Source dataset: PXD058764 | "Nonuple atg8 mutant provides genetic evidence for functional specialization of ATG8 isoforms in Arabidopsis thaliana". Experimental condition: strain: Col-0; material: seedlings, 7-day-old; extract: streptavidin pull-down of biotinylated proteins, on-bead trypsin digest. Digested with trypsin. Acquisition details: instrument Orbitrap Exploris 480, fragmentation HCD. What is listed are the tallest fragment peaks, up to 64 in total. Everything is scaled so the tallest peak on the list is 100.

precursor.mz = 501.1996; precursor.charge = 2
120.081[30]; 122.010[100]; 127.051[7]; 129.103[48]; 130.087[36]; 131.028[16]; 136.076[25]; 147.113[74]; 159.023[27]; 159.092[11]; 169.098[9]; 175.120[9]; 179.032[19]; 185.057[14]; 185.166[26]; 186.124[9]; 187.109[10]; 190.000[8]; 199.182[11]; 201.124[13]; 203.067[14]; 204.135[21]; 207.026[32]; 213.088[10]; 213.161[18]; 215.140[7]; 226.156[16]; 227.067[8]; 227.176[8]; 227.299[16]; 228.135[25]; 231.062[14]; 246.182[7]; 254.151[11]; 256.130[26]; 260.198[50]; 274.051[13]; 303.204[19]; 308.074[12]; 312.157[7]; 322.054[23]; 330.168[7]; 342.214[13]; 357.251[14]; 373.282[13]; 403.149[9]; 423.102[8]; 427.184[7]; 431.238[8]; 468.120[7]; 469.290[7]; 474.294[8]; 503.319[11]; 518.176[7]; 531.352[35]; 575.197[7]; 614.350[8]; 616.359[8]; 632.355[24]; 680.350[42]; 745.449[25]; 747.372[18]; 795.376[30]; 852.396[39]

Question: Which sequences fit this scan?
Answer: C(+45.99)GDC(+45.99)GTLLK
Match confidence: 99%

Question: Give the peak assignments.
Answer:
147.113,y1
260.198,y2
373.282,y3
531.352,y5
680.350,y6
795.376,y7
852.396,y8
207.026,b2
322.054,b3
129.103,y1-H2O
130.087,y1-NH3
122.010,a1
179.032,a2
199.182,int(LL-CO)
215.140,int(TL)
227.176,int(LL)
308.074,int(C(+45.99)GT)
423.102,int(DC(+45.99)GT)

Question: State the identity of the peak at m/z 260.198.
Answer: m/z 260.198 is y2: the last 2 residues (LK), charge 1+.